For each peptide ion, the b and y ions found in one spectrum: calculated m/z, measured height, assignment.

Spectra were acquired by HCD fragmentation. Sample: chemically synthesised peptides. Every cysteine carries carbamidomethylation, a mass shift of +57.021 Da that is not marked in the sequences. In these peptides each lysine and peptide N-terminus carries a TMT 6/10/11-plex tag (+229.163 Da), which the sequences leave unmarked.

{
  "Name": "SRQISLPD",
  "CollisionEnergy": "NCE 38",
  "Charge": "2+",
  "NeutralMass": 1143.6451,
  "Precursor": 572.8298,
  "ions": [[231.098, 1.00, "y2"], [344.182, 0.03, "y3"], [357.727, 0.05, "b4++"], [401.243, 0.41, "b5++"], [457.785, 0.20, "b6++"], [473.303, 0.03, "b2"], [506.311, 0.07, "b7++"], [601.362, 0.02, "b3"], [714.446, 0.03, "b4"], [801.478, 0.15, "b5"], [914.562, 0.12, "b6"]]
}

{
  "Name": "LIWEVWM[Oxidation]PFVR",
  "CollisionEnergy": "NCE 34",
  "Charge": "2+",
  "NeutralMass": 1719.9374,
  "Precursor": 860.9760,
  "ions": [[175.119, 0.30, "y1"], [274.187, 0.04, "y2"], [343.254, 1.00, "b1"], [456.338, 0.75, "b2"], [518.309, 0.22, "y4"], [642.418, 0.21, "b3"], [665.344, 0.05, "y5"], [771.460, 0.44, "b4"], [851.423, 0.10, "y6"], [870.529, 0.47, "b5"], [950.492, 0.07, "y7"], [1056.608, 0.17, "b6"], [1079.534, 0.05, "y8"], [1203.643, 0.09, "b7"], [1265.614, 0.11, "y9"], [1378.698, 0.08, "y10"]]
}

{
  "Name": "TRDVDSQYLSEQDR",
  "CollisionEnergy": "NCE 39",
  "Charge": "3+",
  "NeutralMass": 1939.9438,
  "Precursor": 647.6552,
  "ions": [[175.119, 0.54, "y1"], [244.163, 0.05, "b2++"], [290.146, 0.04, "y2"], [301.677, 0.41, "b3++"], [331.218, 0.02, "b1"], [351.211, 0.04, "b4++"], [408.724, 1.00, "b5++"], [418.204, 0.14, "y3"], [452.240, 0.09, "b6++"], [516.270, 0.30, "b7++"], [547.247, 0.06, "y4"], [597.801, 0.20, "b8++"], [602.346, 0.02, "b3"], [634.279, 0.28, "y5"], [654.343, 0.07, "b9++"], [697.859, 0.04, "b10++"], [747.363, 0.14, "y6"], [762.381, 0.03, "b11++"], [816.441, 0.04, "b5"], [883.923, 0.04, "b13++"], [903.473, 0.02, "b6"], [910.427, 0.09, "y7"], [1031.532, 0.04, "b7"], [1038.485, 0.02, "y8"], [1125.517, 0.08, "y9"], [1194.595, 0.01, "b8"]]
}

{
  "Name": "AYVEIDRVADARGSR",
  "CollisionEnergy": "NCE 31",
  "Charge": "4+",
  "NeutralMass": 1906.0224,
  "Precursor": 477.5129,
  "ions": [[273.659, 1.00, "y5++"], [319.172, 0.01, "y3"], [329.853, 0.01, "y9+++"], [405.890, 0.01, "y11+++"], [464.271, 0.01, "b2"], [681.367, 0.21, "b10++"]]
}

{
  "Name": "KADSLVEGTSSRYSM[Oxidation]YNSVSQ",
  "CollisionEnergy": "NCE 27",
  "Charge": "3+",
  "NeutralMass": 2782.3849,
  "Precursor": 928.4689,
  "ions": [[147.076, 0.29, "y1"], [234.108, 1.00, "y2"], [333.177, 0.08, "y3"], [387.250, 0.27, "b3++"], [420.209, 0.04, "y4"], [430.766, 0.02, "b4++"], [487.308, 0.13, "b5++"], [534.252, 0.02, "y5"], [536.842, 0.27, "b6++"], [601.363, 0.26, "b7++"], [629.874, 0.06, "b8++"], [680.398, 0.10, "b9++"], [697.315, 0.04, "y6"], [723.914, 0.06, "b10++"], [773.492, 0.05, "b3"], [927.012, 0.09, "b13++"], [970.528, 0.09, "b14++"], [1044.046, 0.13, "b15++"], [1125.578, 0.11, "b16++"], [1182.599, 0.19, "b17++"], [1226.115, 0.26, "b18++"], [1275.649, 0.59, "b19++"], [1319.165, 0.15, "b20++"], [1582.680, 0.03, "y14"]]
}

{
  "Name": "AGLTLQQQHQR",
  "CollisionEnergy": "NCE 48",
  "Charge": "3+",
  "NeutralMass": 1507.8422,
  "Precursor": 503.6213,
  "ions": [[175.119, 0.35, "y1"], [220.622, 0.04, "y3++"], [301.207, 0.25, "b1"], [303.178, 0.20, "y2"], [358.229, 1.00, "b2"], [440.236, 0.19, "y3"], [471.313, 0.97, "b3"], [568.295, 0.10, "y4"], [572.361, 0.58, "b4"], [685.445, 0.06, "b5"], [696.354, 0.09, "y5"], [813.503, 0.02, "b6"], [824.412, 0.05, "y6"]]
}

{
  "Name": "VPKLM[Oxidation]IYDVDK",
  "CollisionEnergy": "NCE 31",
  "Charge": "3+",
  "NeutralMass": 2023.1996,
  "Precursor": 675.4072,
  "ions": [[329.239, 0.76, "b1"], [376.276, 0.52, "y1"], [392.278, 0.05, "b3++"], [448.820, 0.11, "b4++"], [491.303, 0.12, "y2"], [522.338, 0.18, "b5++"], [578.880, 0.12, "b6++"], [590.371, 0.35, "y3"], [660.412, 0.14, "b7++"], [705.398, 0.24, "y4"], [717.925, 0.32, "b8++"], [767.459, 0.08, "b9++"], [824.973, 0.25, "b10++"], [848.491, 1.00, "y10++"], [868.461, 0.27, "y5"], [981.545, 0.10, "y6"]]
}

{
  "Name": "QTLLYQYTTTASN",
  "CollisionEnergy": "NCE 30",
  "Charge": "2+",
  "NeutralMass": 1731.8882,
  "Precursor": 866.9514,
  "ions": [[133.061, 0.16, "y1"], [220.093, 0.32, "y2"], [291.130, 0.10, "y3"], [358.229, 0.07, "b1"], [392.178, 0.07, "y4"], [459.276, 0.10, "b2"], [493.225, 0.05, "y5"], [572.361, 0.32, "b3"], [594.273, 0.02, "y6"], [685.445, 1.00, "b4"], [848.508, 0.61, "b5"], [976.567, 0.94, "b6"], [1139.630, 0.30, "b7"], [1240.677, 0.17, "b8"], [1341.725, 0.05, "b9"]]
}

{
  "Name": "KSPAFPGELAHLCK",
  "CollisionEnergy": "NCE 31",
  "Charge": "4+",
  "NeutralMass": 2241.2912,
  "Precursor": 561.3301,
  "ions": [[268.657, 0.01, "y2++"], [294.218, 0.03, "b1++"], [325.199, 0.05, "y3++"], [337.734, 0.09, "b2++"], [376.276, 0.18, "y1"], [393.728, 0.39, "y4++"], [418.567, 0.02, "y9+++"], [421.779, 0.07, "b4++"], [429.247, 0.07, "y5++"], [485.789, 0.07, "y6++"], [495.313, 0.23, "b5++"], [531.977, 0.39, "b11+++"], [536.306, 0.87, "y2"], [550.310, 0.02, "y7++"], [569.671, 0.12, "b12+++"], [572.350, 0.08, "b7++"], [623.015, 0.04, "b13+++"], [627.347, 0.13, "y9++"], [636.871, 0.56, "b8++"], [649.390, 0.55, "y3"], [674.460, 0.01, "b2"], [693.413, 0.49, "b9++"], [700.882, 0.02, "y10++"], [728.932, 1.00, "b10++"], [784.926, 0.03, "y12++"], [786.449, 0.15, "y4"], [797.461, 0.04, "b11++"], [828.443, 0.02, "y13++"], [842.550, 0.02, "b4"], [857.486, 0.05, "y5"], [989.618, 0.05, "b5"], [1253.687, 0.01, "y9"]]
}

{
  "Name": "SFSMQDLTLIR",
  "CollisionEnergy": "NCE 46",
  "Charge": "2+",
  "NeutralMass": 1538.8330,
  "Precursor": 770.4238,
  "ions": [[175.119, 1.00, "y1"], [288.203, 0.15, "y2"], [317.202, 0.50, "b1"], [401.287, 0.09, "y3"], [464.271, 0.32, "b2"], [502.335, 0.08, "y4"], [551.303, 0.75, "b3"], [615.419, 0.42, "y5"], [682.343, 0.31, "b4"], [730.446, 0.04, "y6"], [810.402, 0.13, "b5"], [858.504, 0.02, "y7"], [925.429, 0.64, "b6"], [989.545, 0.02, "y8"], [1038.513, 0.05, "b7"], [1076.577, 0.03, "y9"], [1139.560, 0.02, "b8"], [1223.645, 0.01, "y10"], [1365.729, 0.02, "b10"]]
}

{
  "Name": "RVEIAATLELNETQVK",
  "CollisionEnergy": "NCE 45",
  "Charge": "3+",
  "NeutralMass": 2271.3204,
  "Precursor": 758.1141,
  "ions": [[193.639, 0.02, "b1++"], [307.695, 0.30, "b3++"], [364.237, 0.08, "b4++"], [376.276, 1.00, "y1"], [386.271, 0.20, "b1"], [399.755, 0.36, "b5++"], [435.274, 0.39, "b6++"], [475.344, 0.52, "y2"], [485.798, 0.51, "b7++"], [542.340, 0.17, "b8++"], [603.403, 0.24, "y3"], [606.861, 0.27, "b9++"], [614.382, 0.19, "b3"], [704.450, 0.24, "y4"], [720.425, 0.02, "b11++"], [727.466, 0.10, "b4"], [798.503, 0.21, "b5"], [833.493, 0.08, "y5"], [869.541, 0.21, "b6"], [970.588, 0.32, "b7"], [1060.620, 0.02, "y7"], [1083.672, 0.10, "b8"], [1212.715, 0.21, "b9"]]
}

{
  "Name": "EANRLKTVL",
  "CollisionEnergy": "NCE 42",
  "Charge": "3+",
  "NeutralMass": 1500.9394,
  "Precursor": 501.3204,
  "ions": [[132.102, 0.36, "y1"], [231.170, 0.28, "y2"], [332.218, 0.12, "y3"], [350.701, 0.54, "b4++"], [359.213, 0.93, "b1"], [407.243, 0.10, "b5++"], [430.250, 1.00, "b2"], [479.834, 0.14, "y6++"], [536.856, 0.15, "y7++"], [544.293, 0.57, "b3"], [572.374, 0.94, "y8++"], [636.395, 0.11, "b7++"], [689.476, 0.51, "y4"], [802.560, 0.27, "y5"], [813.478, 0.35, "b5"]]
}

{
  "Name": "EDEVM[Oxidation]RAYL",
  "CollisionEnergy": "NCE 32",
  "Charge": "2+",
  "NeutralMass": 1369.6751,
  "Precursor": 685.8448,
  "ions": [[132.102, 0.03, "y1"], [295.165, 0.30, "y2"], [359.213, 0.33, "b1"], [366.202, 0.03, "y3"], [474.240, 1.00, "b2"], [503.247, 0.37, "b6++"], [522.303, 0.11, "y4"], [538.766, 0.13, "b7++"], [603.282, 0.46, "b3"], [620.297, 0.36, "b8++"], [702.351, 0.53, "b4"], [768.407, 0.09, "y6"], [849.386, 0.08, "b5"], [897.450, 0.18, "y7"], [1012.477, 0.05, "y8"]]
}

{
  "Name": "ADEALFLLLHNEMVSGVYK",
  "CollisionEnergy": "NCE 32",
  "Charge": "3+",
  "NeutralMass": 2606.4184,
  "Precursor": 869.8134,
  "ions": [[301.207, 0.02, "b1"], [376.276, 0.27, "y1"], [416.234, 0.10, "b2"], [539.339, 0.43, "y2"], [545.277, 0.05, "b3"], [616.314, 0.12, "b4"], [638.407, 0.10, "y3"], [676.892, 0.32, "b10++"], [695.429, 0.45, "y4"], [696.861, 0.48, "y10++"], [729.398, 0.35, "b5"], [733.914, 0.43, "b11++"], [753.403, 0.10, "y11++"], [782.461, 1.00, "y5"], [798.435, 0.90, "b12++"], [809.945, 0.02, "y12++"], [863.955, 0.50, "b13++"], [876.466, 0.60, "b6"], [881.529, 0.48, "y6"], [913.490, 0.35, "b14++"], [957.006, 0.10, "b15++"], [985.516, 0.05, "b16++"], [989.551, 0.65, "b7"], [1012.570, 0.38, "y7"], [1035.051, 0.08, "b17++"], [1102.635, 0.62, "b8"], [1116.582, 0.02, "b18++"], [1141.612, 0.32, "y8"], [1215.719, 0.48, "b9"], [1255.655, 0.52, "y9"], [1392.714, 0.22, "y10"], [1505.798, 0.05, "y11"]]
}